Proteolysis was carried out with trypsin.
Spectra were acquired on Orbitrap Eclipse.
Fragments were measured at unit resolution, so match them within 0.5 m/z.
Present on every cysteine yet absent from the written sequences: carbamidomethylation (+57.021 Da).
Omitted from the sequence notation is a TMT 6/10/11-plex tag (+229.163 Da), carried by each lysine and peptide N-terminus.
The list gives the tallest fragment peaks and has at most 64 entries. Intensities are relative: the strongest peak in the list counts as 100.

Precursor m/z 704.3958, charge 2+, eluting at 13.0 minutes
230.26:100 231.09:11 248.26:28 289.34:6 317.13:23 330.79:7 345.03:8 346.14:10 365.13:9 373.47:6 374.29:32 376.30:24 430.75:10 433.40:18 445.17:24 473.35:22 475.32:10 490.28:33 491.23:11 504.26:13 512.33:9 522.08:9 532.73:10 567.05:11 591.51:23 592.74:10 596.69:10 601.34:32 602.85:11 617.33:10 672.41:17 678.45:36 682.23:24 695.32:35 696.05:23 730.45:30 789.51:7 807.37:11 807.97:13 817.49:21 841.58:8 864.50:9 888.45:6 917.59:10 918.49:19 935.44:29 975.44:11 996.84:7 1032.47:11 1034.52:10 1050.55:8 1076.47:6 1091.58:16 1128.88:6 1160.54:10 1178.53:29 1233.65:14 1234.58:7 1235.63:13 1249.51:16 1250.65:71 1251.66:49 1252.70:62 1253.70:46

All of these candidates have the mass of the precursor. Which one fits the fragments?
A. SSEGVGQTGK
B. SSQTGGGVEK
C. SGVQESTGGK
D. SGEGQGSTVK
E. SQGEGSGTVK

C, which is SGVQESTGGK.

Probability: 99%
Assigned peaks: 376.30 -> y1, 433.40 -> y2, 490.28 -> y3, 591.51 -> y4, 678.45 -> y5, 807.37 -> y6, 935.44 -> y7, 1034.52 -> y8, 1091.58 -> y9, 317.13 -> b1, 374.29 -> b2, 473.35 -> b3, 601.34 -> b4, 730.45 -> b5, 817.49 -> b6, 918.49 -> b7, 975.44 -> b8, 1032.47 -> b9, 330.79 -> y5-18^2+, 917.59 -> y7-18, 289.34 -> a1, 695.32 -> p-18^2+, 491.23 -> y3 isotope